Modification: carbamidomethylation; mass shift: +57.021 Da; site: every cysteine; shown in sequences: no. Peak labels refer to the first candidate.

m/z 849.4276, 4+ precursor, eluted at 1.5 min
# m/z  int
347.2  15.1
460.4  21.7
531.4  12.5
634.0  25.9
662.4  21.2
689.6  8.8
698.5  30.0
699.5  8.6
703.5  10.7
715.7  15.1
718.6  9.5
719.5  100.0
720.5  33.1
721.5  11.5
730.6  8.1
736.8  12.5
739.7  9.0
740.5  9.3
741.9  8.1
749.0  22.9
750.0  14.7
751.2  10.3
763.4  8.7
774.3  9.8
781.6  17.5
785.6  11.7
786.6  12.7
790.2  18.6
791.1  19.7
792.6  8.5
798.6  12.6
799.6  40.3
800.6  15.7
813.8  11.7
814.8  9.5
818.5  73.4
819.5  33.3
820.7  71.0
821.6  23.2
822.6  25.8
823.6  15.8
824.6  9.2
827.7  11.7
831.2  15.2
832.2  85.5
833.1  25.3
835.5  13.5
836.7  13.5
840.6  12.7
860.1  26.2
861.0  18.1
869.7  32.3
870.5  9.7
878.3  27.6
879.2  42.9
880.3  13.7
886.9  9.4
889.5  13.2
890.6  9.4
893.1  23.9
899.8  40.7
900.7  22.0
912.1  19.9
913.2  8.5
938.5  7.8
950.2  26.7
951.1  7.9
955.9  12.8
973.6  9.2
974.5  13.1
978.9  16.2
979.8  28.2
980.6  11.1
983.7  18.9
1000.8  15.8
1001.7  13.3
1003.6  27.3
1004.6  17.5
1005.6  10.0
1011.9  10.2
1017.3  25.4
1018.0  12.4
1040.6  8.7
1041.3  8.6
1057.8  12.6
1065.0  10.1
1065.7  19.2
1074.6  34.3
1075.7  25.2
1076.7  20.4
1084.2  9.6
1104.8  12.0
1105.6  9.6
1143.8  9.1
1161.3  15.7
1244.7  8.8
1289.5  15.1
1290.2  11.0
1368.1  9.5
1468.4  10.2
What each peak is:
719.5  y(7)
818.5  y(8)
820.7  y(17)²⁺
899.8  y(19)²⁺
799.6  b(16)²⁺
1074.6  y(11)
819.5  y(8)+i
720.5  y(7)+i
869.7  b(18)-H2O²⁺
698.5  b(14)²⁺
1003.6  y(10)
950.2  y(20)²⁺
634.0  b(13)²⁺
1075.7  y(11)+i
749.0  b(15)²⁺
460.4  y(4)
662.4  y(6)
983.7  b(20)²⁺
1004.6  y(10)+i
1000.8  y(21)²⁺
1161.3  b(24)²⁺
1289.5  b(27)²⁺
347.2  y(3)
889.5  y(9)
531.4  y(5)
1104.8  b(23)²⁺
1468.4  b(31)²⁺
890.6  y(9)+i
1244.7  y(13)
938.5  b(9)
Possible identities:
1. TPGHPEVGYTAGVETTTGPLGQGIANAVGMAIAEK, 99%
Modified residues: none
Formula: C147H236N40O50S
Calculated monoisotopic mass: 3393.6875 Da
Precursor mass error: -1.8 ppm
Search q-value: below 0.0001

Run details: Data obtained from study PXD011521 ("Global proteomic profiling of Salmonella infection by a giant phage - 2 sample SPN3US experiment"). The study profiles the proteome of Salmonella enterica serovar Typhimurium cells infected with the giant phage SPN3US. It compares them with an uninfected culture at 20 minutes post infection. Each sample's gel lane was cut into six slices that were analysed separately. Protein digestion was performed with trypsin. Mass spectrometer used: LTQ Orbitrap Velos. The fragment scans are low resolution (about ±0.5 m/z).